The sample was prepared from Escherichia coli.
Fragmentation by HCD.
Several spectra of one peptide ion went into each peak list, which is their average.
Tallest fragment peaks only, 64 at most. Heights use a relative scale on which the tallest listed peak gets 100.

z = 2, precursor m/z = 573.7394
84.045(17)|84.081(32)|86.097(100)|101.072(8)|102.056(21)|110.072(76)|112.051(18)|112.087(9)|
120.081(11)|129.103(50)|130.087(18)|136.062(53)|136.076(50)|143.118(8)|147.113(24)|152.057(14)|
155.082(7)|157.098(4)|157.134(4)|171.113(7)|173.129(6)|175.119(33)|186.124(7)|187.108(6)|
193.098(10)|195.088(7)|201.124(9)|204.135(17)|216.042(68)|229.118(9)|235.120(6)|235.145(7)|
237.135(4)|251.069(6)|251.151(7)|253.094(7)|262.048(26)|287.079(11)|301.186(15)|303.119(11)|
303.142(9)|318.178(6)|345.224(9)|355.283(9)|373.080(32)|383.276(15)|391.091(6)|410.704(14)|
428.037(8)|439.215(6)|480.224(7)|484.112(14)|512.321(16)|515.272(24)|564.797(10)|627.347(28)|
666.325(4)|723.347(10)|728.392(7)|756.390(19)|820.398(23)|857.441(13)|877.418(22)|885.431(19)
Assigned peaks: 262.048 [y1 +Y(ph)], 391.091 [y2 +E], 383.276 [b3 +RLI], 512.321 [b4 +E], 627.347 [b5 +D], 756.390 [b6 +E], 885.431 [b7 +E], 373.080 [y2-H2O], 355.283 [a3], 728.392 [a6], 857.441 [a7], 84.045 [Imm-E-H2O], 86.097 [Imm-L/I], 102.056 [Imm-E], 112.087 [Imm-R-NH3], 136.076 [Imm-Y], 216.042 [Imm-Y(ph)]
Peptide call: RLIEDEEY(ph) (0.99)
Molecular formula: C46H72N11O21P
Explained intensity: 40%
Bond coverage: 5 of 7
Protein match: Acetyltransferase YpeA (ypeA, P76539)
Position in protein: 134-141